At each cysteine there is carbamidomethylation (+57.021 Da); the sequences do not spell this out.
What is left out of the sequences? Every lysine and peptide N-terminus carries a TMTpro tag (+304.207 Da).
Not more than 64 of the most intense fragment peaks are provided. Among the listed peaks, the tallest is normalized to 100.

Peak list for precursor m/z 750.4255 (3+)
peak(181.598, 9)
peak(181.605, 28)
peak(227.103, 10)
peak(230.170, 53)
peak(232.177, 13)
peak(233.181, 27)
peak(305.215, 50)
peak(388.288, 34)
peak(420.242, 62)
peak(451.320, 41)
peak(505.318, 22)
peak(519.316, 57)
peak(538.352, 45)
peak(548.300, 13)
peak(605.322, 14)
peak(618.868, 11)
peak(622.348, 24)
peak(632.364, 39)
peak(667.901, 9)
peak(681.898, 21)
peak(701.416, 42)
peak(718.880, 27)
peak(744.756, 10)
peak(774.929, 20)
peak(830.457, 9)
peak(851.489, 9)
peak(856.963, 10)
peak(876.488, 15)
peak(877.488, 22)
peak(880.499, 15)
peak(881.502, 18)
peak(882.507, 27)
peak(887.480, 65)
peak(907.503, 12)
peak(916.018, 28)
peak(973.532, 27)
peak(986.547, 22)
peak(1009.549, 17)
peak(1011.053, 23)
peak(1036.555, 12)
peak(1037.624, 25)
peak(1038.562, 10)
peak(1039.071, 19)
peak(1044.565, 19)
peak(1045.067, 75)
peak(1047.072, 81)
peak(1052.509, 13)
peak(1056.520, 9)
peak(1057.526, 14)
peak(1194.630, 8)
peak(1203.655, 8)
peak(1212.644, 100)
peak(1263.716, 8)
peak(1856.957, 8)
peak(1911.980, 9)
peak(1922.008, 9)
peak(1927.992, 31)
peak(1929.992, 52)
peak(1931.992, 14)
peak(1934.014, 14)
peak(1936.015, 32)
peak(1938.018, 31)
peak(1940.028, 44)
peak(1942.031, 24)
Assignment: DQGKPEVGEYSK (0.99)
PTMs: only the fixed ones
Theoretical neutral mass: 2248.2521 Da
Cleavages seen: 10 of 11
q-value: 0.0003
Protein: Citron Rho-interacting kinase (Cit, P49025)
Residues: 614-625
Ions assigned: 305.22 = intact tag, 420.24 = b1, 451.32 = y1, 519.32 = b4++, 538.35 = y2, 548.30 = b2, 605.32 = b3, 632.36 = b6++, 681.90 = b7++, 701.42 = y3, 744.76 = precursor-NH3+++, 774.93 = b9++, 830.46 = y4, 851.49 = y10++, 887.48 = y5, 986.55 = y6, 1037.62 = b4, 1194.63 = y8-H2O, 1212.64 = y8, 1263.72 = b6

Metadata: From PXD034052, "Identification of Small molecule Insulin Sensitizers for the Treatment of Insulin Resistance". Organism: Mus musculus. Sample details: multiplex: pooled TMTpro-16plex channels of mixed experimental conditions. Protease for the digest: trypsin. The peptide ions were fragmented by HCD; the mass spectrometer was Orbitrap Eclipse.